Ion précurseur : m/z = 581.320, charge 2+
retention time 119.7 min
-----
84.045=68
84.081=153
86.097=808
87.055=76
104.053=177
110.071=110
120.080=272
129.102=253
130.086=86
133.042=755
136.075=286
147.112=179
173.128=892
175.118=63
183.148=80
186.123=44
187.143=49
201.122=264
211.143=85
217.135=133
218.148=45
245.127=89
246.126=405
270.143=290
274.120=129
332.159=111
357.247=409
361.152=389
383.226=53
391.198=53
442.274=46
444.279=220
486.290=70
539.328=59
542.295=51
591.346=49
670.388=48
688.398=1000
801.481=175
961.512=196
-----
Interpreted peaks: immonium K-NH3 at 84.081; immonium L/I at 86.097; immonium F at 120.080; y1-H2O at 129.102; y1-NH3 at 130.086; immonium C(cam) at 133.042; y1 at 147.112; a2 at 173.128; internal-IP-CO at 183.148; b2 at 201.122; internal-IP at 211.143; internal-PF at 245.127; internal-LC[+57.0215]-CO at 246.126; internal-LC[+57.0215] at 274.120; internal-PFS at 332.159; y3 at 357.247; b3 at 361.152; y4 at 444.279; internal-PFSPL at 542.295; y5 at 591.346; y6-H2O at 670.388; y6 at 688.398; y7 at 801.481; y8 at 961.512
Best match: SLC[+57.0215]IPFSPLK 99%
Modified residues: carbamidomethylation on C3 | Theoretical neutral mass: 1160.6264 Da | Explained intensity: 81% | Bonds covered: 7 of 9 | Neutral mass: 1160.625 Da | Order not shown by the fragments: S1-L2, P8-L9

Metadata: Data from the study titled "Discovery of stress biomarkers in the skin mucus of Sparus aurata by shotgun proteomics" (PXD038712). The sample was obtained from Sparus aurata. The protease used was trypsin. The mass spectrometer used for acquisition was Q Exactive.